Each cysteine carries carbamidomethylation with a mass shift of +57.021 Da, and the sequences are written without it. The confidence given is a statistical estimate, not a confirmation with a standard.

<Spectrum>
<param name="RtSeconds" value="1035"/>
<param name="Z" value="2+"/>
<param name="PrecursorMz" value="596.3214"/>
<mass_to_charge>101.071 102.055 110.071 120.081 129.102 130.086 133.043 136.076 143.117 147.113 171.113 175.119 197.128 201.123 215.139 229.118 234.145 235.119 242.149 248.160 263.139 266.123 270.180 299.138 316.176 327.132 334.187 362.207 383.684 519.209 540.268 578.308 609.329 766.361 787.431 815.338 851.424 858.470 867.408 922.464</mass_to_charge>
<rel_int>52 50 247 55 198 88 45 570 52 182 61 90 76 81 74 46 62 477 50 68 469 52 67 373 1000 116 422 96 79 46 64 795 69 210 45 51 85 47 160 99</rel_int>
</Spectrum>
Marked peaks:
ion	m/z
y1+ +K	147.113
y5+	609.329
y7+ +NQ	851.424
y8+ +A	922.464
b3+ +VGI	270.180
y1-NH3+	130.086
y7-CH4SO+	787.431
y8-CH4SO+	858.470
a2+	129.102
Q immonium	101.071
Possible identities:
  VGIANQTTM[Oxidation]LK [90%]
Elemental formula: C50H90N14O17S
Mass error: -3.9 ppm
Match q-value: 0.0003
Order not shown by the fragments: V1-I3, N5-Q6, T7-L10

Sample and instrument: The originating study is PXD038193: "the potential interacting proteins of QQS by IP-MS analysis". Source organism: Arabidopsis thaliana. Experimental condition: material: anthers; time: flower stage 12-15; genotype: QQS overexpression (35S:QQS-Flag); extract: anti-FLAG immunoprecipitation. Proteolysis: trypsin. The spectra come from LTQ, and fragmentation was by HCD.